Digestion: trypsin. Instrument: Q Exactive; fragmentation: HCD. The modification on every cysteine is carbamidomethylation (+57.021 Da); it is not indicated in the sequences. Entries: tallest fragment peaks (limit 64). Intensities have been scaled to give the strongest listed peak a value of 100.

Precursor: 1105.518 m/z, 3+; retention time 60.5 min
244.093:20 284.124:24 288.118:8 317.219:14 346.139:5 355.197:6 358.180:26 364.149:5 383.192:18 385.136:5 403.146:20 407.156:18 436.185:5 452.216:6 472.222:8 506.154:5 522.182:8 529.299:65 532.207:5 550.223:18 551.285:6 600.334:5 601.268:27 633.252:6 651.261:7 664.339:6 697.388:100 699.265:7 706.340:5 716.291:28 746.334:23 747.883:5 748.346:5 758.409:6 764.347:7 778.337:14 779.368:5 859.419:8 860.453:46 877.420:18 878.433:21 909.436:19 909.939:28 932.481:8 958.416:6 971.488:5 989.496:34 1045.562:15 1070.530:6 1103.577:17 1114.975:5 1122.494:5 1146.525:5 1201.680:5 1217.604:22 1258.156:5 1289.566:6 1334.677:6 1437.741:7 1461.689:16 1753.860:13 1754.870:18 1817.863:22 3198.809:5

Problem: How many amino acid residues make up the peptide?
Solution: Peptide length = 29 residues.

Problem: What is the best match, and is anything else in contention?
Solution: {"DTADFTLLDYQDVPLM(+15.99)NEDIEYPAPDAVK": "99%"}

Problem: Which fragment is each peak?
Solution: y3+ at 317.219, y5+ at 529.299, y6+ at 600.334, y7+ at 697.388, y8+ at 860.453, y9+ at 989.496, y11+ at 1217.604, y16+ at 1817.863, y16++ at 909.436, b3+ at 288.118, b4+ at 403.146, b6+ at 651.261, b7+ at 764.347, y9-H2O+ at 971.488, y16-CH4SO+ at 1753.860, b4-H2O+ at 385.136, b5-H2O+ at 532.207, b6-H2O+ at 633.252, b7-H2O+ at 746.334, b8-H2O+ at 859.419, internal QD at 244.093, internal APD at 284.124, internal DFT-H2O at 346.139, internal PLM(+15.99) at 358.180, internal DFT at 364.149, internal PDAV at 383.192, internal DYQ at 407.156, internal PAPDA at 452.216, internal PLM(+15.99)N at 472.222, internal M(+15.99)NED at 506.154, internal DYQD at 522.182, internal PAPDAV at 551.285, internal PLM(+15.99)NE at 601.268, internal PLM(+15.99)NED at 716.291, y16++ isotope at 909.939, y16-CH4SO+ isotope at 1754.870

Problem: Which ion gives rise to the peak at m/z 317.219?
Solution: The ion observed at m/z 317.219 is y3+. It represents the last 3 residues (AVK), charge 1+.